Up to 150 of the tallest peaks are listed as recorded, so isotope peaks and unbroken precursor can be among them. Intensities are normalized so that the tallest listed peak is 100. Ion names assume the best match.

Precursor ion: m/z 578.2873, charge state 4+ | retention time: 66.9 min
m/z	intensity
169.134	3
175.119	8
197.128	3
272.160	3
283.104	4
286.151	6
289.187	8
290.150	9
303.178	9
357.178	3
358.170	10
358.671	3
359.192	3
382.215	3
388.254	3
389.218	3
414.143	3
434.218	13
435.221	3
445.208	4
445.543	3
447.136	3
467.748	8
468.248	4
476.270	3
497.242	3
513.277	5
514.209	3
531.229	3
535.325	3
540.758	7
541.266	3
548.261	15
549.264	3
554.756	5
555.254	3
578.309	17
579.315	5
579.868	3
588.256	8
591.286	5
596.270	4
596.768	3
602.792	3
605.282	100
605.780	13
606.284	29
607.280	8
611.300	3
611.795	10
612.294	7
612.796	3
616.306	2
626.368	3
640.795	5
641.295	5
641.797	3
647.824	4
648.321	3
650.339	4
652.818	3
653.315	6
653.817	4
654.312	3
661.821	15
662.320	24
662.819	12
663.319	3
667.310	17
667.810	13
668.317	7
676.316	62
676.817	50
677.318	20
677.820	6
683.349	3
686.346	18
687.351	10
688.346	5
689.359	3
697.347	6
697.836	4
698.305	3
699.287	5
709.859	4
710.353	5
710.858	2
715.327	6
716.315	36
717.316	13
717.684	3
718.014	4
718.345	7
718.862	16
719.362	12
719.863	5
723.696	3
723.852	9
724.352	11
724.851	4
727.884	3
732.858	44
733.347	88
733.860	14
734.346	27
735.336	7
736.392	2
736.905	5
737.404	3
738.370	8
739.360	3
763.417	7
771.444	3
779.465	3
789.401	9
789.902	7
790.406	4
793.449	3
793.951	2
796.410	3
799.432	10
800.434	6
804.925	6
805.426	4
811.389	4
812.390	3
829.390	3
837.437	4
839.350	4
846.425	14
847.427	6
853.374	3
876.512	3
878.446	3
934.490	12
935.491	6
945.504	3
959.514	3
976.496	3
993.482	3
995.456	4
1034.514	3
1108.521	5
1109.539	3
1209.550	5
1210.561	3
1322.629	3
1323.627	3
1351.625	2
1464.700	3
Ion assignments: 175.119 (y1+), 303.178 (y2+), 434.218 (y3+), 548.261 (y4+), 605.282 (y5+), 733.347 (y6+), 846.425 (y7+), 959.514 (y8+), 736.392 (y12++), 804.925 (y13++), 976.496 (y16++), 839.350 (b8+), 995.456 (b9+), 611.795 (b11++), 1351.625 (b12+), 676.316 (b12++), 1464.700 (b13+), 732.858 (b13++), 789.401 (b14++), 286.151 (y2-NH3+), 531.229 (y4-NH3+), 588.256 (y5-NH3+), 716.315 (y6-NH3+), 829.390 (y7-NH3+), 727.884 (y12-NH3++), 796.410 (y13-NH3++), 602.792 (b11-H2O++), 667.310 (b12-H2O++), 723.852 (b13-H2O++), 724.352 (b13-NH3++), 1323.627 (a12+), 357.178 (int INE), 447.136 (int TDDD), 513.277 (int RINE), 435.221 (y3+ 13C), 549.264 (y4+ 13C), 606.284 (y5+ 13C), 612.294 (b11++ 13C), 612.796 (b11++ 13C2), 667.810 (b12-H2O++ 13C), 668.317 (b12-H2O++ 13C2), 676.817 (b12++ 13C), 677.318 (b12++ 13C2), 677.820 (b12++ 13C3), 717.316 (y6-NH3+ 13C), 724.851 (b13-NH3++ 13C), 734.346 (y6+ 13C), 789.902 (b14++ 13C), 790.406 (b14++ 13C2), 805.426 (y13++ 13C), 847.427 (y7+ 13C)
ID: AATDDDLHRINELIQGNMQR, confident
Mods: none
Share of listed intensity explained: 58%
Backbone bonds with an ion: 13 of 19
Source protein: Histone deacetylase complex subunit SAP130 (SAP130, Q9H0E3)
Protein's organism: Homo sapiens
Measured neutral mass: 2309.120 Da
Order taken from the database: A1-D4, D5-L7, I10-N11

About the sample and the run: The sample originates from Homo sapiens. Conditions of this sample: strain: U2OS; treatment: hydroxyurea; time: 24 h; extract: His10-SUMO-2 conjugate purification (denaturing). Peptides were generated by digestion with trypsin. The peptide ions were fragmented by HCD.